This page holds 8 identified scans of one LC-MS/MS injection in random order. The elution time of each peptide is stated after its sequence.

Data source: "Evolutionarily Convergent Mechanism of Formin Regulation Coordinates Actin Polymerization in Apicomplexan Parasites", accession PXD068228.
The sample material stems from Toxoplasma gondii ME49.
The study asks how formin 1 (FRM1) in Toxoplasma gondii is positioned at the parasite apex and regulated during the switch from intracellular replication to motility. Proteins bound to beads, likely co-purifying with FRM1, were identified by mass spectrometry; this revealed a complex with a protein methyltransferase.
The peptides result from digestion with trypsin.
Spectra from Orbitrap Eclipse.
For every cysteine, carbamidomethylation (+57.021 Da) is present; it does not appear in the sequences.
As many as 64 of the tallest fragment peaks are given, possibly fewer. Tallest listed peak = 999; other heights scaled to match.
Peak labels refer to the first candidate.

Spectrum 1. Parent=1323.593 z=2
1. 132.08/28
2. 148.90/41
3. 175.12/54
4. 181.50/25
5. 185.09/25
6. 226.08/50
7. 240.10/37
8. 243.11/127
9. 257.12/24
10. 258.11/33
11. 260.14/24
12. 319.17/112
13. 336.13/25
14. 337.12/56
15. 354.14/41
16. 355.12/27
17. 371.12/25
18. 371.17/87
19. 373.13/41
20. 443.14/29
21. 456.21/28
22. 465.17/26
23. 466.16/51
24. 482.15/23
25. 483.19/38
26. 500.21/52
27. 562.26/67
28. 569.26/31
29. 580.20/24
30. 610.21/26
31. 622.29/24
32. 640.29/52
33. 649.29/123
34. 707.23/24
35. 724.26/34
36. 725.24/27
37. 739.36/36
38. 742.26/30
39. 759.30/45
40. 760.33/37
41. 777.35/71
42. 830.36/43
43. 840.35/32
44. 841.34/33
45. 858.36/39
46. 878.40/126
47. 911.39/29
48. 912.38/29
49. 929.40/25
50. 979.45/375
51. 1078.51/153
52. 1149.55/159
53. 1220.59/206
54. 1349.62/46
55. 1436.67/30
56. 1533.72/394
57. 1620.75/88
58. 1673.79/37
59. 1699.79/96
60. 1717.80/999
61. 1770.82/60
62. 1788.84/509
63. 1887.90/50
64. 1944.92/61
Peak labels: 175.12 [y1], 319.17 [y3], 562.26 [y6], 649.29 [y7], 777.35 [y8], 878.40 [y9], 979.45 [y10], 1078.51 [y11], 1149.55 [y12], 1220.59 [y13], 1349.62 [y14], 1436.67 [y15], 1533.72 [y16], 1620.75 [y17], 1717.80 [y18], 1788.84 [y19], 1887.90 [y20], 1944.92 [y21], 243.11 [b2], 371.17 [b3], 500.21 [b4], 858.36 [b8], 929.40 [b9], 760.33 [y8-NH3], 1699.79 [y18-H2O], 1770.82 [y19-H2O], 226.08 [b2-NH3], 354.14 [b3-NH3], 483.19 [b4-NH3], 742.26 [b7-NH3], 840.35 [b8-H2O], 841.34 [b8-NH3], 911.39 [b9-H2O], 912.38 [b9-NH3], 830.36 [a8], 185.09 [int. PS], 240.10 [int. QE-H2O], 257.12 [int. QQ], 258.11 [int. QE], 355.12 [int. QED-H2O], 373.13 [int. QED], 456.21 [int. PSEAA], 569.26 [int. PSPSEA]
Ranked matches: {"NQQEDSGVAPSPSEAAVTTQSGGEGSR": 0.99}
Eluted at 39.9 min

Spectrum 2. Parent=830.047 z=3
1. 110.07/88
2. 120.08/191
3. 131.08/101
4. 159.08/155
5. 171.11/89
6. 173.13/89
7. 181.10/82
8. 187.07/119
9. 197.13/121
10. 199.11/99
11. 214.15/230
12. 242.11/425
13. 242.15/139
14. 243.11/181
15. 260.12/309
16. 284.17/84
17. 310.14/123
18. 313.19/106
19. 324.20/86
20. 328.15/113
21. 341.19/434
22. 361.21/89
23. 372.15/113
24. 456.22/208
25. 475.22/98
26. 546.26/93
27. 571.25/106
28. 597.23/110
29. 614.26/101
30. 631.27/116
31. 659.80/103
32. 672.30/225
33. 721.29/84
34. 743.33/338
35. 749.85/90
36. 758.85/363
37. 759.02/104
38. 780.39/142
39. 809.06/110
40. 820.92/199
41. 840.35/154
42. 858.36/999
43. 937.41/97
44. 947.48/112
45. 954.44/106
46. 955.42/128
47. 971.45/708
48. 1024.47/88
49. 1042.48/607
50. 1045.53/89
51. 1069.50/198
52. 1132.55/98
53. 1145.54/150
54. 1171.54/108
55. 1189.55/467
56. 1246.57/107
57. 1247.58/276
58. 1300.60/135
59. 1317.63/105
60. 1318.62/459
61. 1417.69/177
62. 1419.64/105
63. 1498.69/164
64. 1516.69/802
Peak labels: 284.17 [y2], 456.22 [y4], 571.25 [y5], 672.30 [y6], 743.33 [y7], 858.36 [y8], 971.45 [y9], 1042.48 [y10], 1189.55 [y11], 659.80 [y12²⁺], 1419.64 [y13], 1516.69 [y14], 758.85 [y14²⁺], 159.08 [b2], 260.12 [b3], 1069.50 [b11], 840.35 [y8-H2O], 1024.47 [y10-H2O], 1171.54 [y11-H2O], 1498.69 [y14-H2O], 749.85 [y14-H2O²⁺], 242.11 [b3-H2O], 954.44 [b10-H2O], 955.42 [b10-NH3], 131.08 [a2], 171.11 [int. PT-CO], 181.10 [int. PT-H2O], 187.07 [int. GE], 199.11 [int. PT], 243.11 [int. NQ], 310.14 [int. PTE-H2O], 328.15 [int. PTE], 372.15 [int. QGEG], 475.22 [int. PTEF], 546.26 [int. PTEFA], 110.07 [imm. H], 120.08 [imm. F]
Ranked matches: {"SATVNQGEGQPTEFAIDATDDGHK": 0.99}
Eluted at 52.3 min

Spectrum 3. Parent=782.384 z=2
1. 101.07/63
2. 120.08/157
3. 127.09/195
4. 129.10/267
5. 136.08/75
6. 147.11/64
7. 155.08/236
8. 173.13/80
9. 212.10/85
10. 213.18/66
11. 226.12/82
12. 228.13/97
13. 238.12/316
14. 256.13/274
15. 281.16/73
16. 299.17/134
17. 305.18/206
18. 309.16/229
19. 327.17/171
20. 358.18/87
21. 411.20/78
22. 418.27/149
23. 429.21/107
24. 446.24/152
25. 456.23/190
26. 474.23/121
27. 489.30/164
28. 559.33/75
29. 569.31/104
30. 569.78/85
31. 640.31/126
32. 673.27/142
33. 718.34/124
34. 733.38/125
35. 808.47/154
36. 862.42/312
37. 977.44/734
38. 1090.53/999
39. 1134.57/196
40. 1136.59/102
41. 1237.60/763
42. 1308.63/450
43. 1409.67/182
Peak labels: 147.11 [y1], 305.18 [y3], 418.27 [y4], 489.30 [y5], 733.38 [y7], 862.42 [y8], 977.44 [y9], 1090.53 [y10], 1237.60 [y11], 1308.63 [y12], 1409.67 [y13], 155.08 [b2], 256.13 [b3], 327.17 [b4], 474.23 [b5], 129.10 [y1-H2O], 238.12 [b3-H2O], 309.16 [b4-H2O], 456.23 [b5-H2O], 569.31 [b6-H2O], 127.09 [a2], 228.13 [a3], 299.17 [a4], 446.24 [a5], 120.08 [imm. F]
Ranked matches: {"GPTAFIDEEDALSAK": 0.99}
Eluted at 71.0 min

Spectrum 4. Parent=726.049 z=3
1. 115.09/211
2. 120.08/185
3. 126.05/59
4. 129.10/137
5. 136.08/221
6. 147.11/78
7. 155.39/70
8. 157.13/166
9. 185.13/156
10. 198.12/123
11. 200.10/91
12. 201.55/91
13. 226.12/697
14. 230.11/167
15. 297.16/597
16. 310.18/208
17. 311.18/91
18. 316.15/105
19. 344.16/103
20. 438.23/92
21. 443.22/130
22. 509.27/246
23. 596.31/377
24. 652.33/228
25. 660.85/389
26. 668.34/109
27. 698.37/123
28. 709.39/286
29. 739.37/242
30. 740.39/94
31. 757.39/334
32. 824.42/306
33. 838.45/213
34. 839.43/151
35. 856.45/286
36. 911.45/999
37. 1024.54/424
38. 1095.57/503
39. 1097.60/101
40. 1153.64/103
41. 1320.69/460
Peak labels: 147.11 [y1], 310.18 [y2], 438.23 [y3], 509.27 [y4], 596.31 [y5], 709.39 [y6], 824.42 [y7], 911.45 [y8], 1024.54 [y9], 1095.57 [y10], 1320.69 [y12], 660.85 [y12²⁺], 838.45 [y16²⁺], 185.13 [b2], 757.39 [b8], 856.45 [b9], 129.10 [y1-H2O], 652.33 [y12-NH3²⁺], 668.34 [b7-H2O], 739.37 [b8-H2O], 839.43 [b9-NH3], 157.13 [a2], 198.12 [int. PQ-CO], 200.10 [int. QA], 226.12 [int. PQ], 230.11 [int. TQ], 297.16 [int. PQA], 316.15 [int. LSD], 344.16 [int. SGQA], 136.08 [imm. Y]
Ranked matches: {"ALTQSGQAVPQALSDLSAQYK": 0.99}
Eluted at 80.4 min

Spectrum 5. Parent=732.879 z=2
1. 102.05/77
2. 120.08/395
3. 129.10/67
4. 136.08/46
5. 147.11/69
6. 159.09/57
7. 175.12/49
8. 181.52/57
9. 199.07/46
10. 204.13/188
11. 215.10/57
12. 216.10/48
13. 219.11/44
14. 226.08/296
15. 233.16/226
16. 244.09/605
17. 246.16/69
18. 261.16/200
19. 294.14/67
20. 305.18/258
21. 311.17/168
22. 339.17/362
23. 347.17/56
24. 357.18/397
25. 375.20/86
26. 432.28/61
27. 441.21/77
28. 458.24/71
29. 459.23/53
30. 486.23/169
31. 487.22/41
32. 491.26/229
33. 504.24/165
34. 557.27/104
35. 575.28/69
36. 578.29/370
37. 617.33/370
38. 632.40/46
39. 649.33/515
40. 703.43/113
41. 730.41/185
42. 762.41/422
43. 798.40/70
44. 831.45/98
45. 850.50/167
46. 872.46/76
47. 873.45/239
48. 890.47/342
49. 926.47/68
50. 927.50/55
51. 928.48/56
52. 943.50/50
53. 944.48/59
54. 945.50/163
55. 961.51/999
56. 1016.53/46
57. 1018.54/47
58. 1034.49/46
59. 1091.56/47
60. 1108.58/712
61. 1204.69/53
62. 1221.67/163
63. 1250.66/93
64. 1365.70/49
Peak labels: 147.11 [y1], 204.13 [y2], 305.18 [y3], 491.26 [y4], 578.29 [y5], 649.33 [y6], 762.41 [y7], 890.47 [y8], 961.51 [y9], 1108.58 [y10], 1221.67 [y11], 244.09 [b2], 357.18 [b3], 504.24 [b4], 575.28 [b5], 129.10 [y1-H2O], 872.46 [y8-H2O], 873.45 [y8-NH3], 943.50 [y9-H2O], 944.48 [y9-NH3], 1091.56 [y10-NH3], 226.08 [b2-H2O], 339.17 [b3-H2O], 486.23 [b4-H2O], 487.22 [b4-NH3], 557.27 [b5-H2O], 102.05 [a1], 216.10 [a2], 219.11 [int. FA], 233.16 [int. LF-CO], 261.16 [int. LF], 347.17 [int. FAQ], 375.20 [int. NLF], 458.24 [int. LASW], 120.08 [imm. F], 159.09 [imm. W]
Ranked matches: {"ENLFAQLASWTGK": 0.99}
Eluted at 102.3 min

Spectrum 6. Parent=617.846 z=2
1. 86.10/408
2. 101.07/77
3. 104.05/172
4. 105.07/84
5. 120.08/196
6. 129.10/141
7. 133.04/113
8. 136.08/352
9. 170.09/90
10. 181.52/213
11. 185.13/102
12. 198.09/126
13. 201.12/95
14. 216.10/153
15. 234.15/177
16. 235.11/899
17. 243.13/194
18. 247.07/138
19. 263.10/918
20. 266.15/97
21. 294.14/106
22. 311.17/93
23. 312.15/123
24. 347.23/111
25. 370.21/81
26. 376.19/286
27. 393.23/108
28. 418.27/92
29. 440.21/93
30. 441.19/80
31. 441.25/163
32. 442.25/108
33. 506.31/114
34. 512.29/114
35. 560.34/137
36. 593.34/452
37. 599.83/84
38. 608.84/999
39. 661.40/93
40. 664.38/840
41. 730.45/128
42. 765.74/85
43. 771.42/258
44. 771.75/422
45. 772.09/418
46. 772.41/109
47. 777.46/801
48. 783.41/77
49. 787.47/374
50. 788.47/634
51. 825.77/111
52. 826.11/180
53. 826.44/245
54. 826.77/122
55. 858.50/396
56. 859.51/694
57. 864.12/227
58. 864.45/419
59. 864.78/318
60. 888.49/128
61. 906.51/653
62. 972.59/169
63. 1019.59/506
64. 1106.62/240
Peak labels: 393.23 [y3], 506.31 [y4], 593.34 [y5], 664.38 [y6], 777.46 [y7], 906.51 [y8], 1019.59 [y9], 1106.62 [y10], 216.10 [b2], 888.49 [y8-H2O], 198.09 [b2-H2O], 311.17 [b3-H2O], 312.15 [b3-NH3], 440.21 [b4-H2O], 101.07 [a1], 608.84 [p-H2O²⁺], 86.10 [imm. L/I], 120.08 [imm. F]
Ranked matches: {"QSLELASLFAR": 0.99}
Eluted at 87.7 min

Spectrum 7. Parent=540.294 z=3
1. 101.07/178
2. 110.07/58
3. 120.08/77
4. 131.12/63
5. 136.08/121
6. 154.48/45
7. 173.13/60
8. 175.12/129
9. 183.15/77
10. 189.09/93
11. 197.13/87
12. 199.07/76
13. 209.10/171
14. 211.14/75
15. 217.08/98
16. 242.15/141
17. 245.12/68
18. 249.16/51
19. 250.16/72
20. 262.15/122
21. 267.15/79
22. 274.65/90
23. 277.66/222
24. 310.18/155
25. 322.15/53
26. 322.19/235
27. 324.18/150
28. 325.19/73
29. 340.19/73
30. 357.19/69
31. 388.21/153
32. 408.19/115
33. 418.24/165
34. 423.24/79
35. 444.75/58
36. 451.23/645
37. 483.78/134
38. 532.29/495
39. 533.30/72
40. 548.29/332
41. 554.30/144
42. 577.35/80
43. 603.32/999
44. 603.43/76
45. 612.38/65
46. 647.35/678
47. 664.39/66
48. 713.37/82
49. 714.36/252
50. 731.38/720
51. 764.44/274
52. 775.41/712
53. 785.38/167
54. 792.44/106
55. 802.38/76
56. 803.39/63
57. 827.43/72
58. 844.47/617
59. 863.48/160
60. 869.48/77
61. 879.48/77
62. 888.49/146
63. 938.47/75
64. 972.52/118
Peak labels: 175.12 [y1], 262.15 [y2], 418.24 [y4], 532.29 [y5], 603.32 [y6], 731.38 [y7], 844.47 [y8], 972.52 [y9], 209.10 [b2], 322.19 [b3], 451.23 [b4], 548.29 [b5], 274.65 [b5²⁺], 647.35 [b6], 324.18 [b6²⁺], 775.41 [b7], 388.21 [b7²⁺], 888.49 [b8], 444.75 [b8²⁺], 245.12 [y2-NH3], 713.37 [y7-H2O], 714.36 [y7-NH3], 357.19 [y7-H2O²⁺], 827.43 [y8-NH3], 423.24 [a4], 197.13 [int. PV], 242.15 [int. QL], 325.19 [int. PVQ], 340.19 [int. IEP], 101.07 [imm. Q], 110.07 [imm. H]
Ranked matches: {"AHIEPVQLQANGVSR": 0.99}
Eluted at 40.1 min

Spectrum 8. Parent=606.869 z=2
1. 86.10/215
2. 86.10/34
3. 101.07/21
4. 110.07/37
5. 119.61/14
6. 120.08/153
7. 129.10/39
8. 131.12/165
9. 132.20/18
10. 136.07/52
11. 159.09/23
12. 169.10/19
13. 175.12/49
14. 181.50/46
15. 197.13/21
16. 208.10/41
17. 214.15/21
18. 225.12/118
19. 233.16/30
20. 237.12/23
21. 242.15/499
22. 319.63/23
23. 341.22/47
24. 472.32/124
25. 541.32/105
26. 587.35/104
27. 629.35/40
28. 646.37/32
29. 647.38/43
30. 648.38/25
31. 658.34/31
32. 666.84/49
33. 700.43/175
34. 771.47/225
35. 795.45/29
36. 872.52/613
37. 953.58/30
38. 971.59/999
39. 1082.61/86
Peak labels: 175.12 [y1], 472.32 [y4], 587.35 [y5], 700.43 [y6], 771.47 [y7], 872.52 [y8], 971.59 [y9], 242.15 [b2], 341.22 [b3], 953.58 [y9-H2O], 1082.61 [y10-NH3], 541.32 [y10-H2O²⁺], 225.12 [b2-NH3], 86.10 [imm. L/I], 101.07 [imm. Q]
Ranked matches: {"LQVTALDLIAR": 0.99}
Eluted at 85.0 min